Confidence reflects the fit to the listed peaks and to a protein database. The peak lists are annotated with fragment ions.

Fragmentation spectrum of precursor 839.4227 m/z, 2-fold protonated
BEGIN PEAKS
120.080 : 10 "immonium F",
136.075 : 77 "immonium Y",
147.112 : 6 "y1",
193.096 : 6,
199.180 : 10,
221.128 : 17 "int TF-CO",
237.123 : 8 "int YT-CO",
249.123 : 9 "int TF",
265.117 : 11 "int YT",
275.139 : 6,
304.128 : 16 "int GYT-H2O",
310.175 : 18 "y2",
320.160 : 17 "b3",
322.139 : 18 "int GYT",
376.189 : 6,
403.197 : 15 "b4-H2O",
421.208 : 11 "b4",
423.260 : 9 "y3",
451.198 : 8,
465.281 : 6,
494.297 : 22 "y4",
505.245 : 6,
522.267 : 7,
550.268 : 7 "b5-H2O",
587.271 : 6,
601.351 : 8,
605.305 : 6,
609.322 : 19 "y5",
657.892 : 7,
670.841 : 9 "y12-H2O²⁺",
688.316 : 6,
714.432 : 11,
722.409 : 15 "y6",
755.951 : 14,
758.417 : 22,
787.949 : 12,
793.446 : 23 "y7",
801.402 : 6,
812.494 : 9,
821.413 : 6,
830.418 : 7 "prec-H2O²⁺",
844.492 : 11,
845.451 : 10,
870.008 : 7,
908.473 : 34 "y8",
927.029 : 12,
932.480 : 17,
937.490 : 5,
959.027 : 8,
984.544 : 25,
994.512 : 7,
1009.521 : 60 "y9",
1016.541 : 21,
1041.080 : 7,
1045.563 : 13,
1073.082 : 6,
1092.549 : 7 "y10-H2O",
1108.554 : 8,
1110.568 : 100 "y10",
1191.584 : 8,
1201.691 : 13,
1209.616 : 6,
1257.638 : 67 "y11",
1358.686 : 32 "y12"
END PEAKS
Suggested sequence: VGYTFTTDALDALYK
Est. probability: 99%
Matched intensity: 65%
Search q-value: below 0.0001
Protein match: Dihydrolipoamide acetyltransferase component of pyruvate dehydrogenase complex (KIW84_065047, A0A9D5A927)
Protein positions: 272-286
Taxon: Pisum sativum
Precursor neutral mass: 1676.831 Da
Order not fixed by the main ion series: V1-Y3

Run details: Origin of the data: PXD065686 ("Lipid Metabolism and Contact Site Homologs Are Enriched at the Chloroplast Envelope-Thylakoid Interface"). Derived from Lathyrus oleraceus. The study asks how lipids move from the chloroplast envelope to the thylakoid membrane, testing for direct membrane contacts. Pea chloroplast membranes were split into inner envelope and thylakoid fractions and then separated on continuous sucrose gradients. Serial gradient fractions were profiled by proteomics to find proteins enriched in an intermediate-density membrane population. The sample: material: chloroplast membrane fraction; extract: sucrose gradient membrane fraction, in-gel tryptic digest. Proteolysis was carried out with trypsin. Acquisition instrument: Orbitrap Eclipse.